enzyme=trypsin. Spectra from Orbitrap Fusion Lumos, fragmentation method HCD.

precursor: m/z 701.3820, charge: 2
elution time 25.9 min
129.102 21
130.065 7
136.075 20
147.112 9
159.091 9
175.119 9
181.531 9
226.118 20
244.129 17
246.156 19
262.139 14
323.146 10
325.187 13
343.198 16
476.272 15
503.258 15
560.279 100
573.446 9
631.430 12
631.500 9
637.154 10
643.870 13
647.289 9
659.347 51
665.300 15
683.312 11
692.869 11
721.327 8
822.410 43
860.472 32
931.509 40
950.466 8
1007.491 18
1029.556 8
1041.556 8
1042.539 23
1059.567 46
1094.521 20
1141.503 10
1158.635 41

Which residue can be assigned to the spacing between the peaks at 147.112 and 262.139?
The observed gap, 115.027, agrees with the residue mass of aspartate (D), 115.027.

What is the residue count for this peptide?
Residue count: 13.

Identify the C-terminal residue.
Lysine, symbol K.

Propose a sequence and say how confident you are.
1) DKVQAGDVITIDK	0.99

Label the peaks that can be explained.
y1-18 at 129.102, y1 at 147.112, b2-18 at 226.118, b2 at 244.129, y2 at 262.139, b3-18 at 325.187, b3 at 343.198, y4 at 476.272, y12^2 at 643.870, parent-17^2 at 692.869, y8 at 860.472, y9 at 931.509, y10-18 at 1041.556, y10-17 at 1042.539, y10 at 1059.567, y11 at 1158.635

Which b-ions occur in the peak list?
b2 and b3.